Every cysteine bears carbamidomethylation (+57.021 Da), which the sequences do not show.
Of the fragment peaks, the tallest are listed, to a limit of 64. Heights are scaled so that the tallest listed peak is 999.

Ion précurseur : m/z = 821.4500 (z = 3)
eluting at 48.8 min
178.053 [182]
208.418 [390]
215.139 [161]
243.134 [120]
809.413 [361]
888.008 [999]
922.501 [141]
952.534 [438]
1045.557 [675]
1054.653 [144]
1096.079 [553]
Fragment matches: y_17^2+ (888.01), y_18^2+ (952.53), y_20^2+ (1045.56), y_21^2+ (1096.08), LT internal (215.14)
Matches:
  SALTGEEPAVARPVDLDAVPSVLR 60%

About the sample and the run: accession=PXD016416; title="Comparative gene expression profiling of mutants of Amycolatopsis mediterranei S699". The sample under study is from Amycolatopsis mediterranei S699. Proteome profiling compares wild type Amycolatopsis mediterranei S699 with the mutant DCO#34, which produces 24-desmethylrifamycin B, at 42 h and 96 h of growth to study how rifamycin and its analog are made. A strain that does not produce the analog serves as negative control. Conditions of this sample: material: cells. Peptides were generated by digestion with trypsin. The instrument was Q Exactive.